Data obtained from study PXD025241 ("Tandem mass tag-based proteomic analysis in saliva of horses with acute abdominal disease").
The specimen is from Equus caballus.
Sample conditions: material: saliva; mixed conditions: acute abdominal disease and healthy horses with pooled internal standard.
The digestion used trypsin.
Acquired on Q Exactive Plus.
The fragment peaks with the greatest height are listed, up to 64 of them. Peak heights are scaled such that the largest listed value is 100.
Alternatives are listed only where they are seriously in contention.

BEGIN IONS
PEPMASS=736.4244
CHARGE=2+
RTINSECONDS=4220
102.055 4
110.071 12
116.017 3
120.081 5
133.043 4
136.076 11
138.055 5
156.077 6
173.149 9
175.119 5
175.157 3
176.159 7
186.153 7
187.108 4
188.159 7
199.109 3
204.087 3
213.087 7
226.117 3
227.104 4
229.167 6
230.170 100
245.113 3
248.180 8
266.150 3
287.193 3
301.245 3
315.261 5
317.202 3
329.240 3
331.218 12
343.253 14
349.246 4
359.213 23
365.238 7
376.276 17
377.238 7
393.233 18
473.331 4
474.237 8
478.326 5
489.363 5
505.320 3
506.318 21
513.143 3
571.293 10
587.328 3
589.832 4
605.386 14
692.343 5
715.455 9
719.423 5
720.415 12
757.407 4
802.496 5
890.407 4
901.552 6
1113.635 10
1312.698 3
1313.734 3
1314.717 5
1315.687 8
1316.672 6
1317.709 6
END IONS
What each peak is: 376.276 is y1 +K(tmt); 489.363 is y2 +L; 715.455 is y4 +PE; 901.552 is y6 +VS; 1113.635 is y8 +PD; 359.213 is b1 +(tmt)-E; 571.293 is b3 +PD; 393.233 is y5-NH3^2; 331.218 is a1; 102.055 is immonium E; 230.170 is tag ion
Top hit: (tmt)-EPDVSPELK(tmt) [0.50]; (tmt)-EPDVSPEIK(tmt) [0.50]
Leucine and isoleucine cannot be told apart here.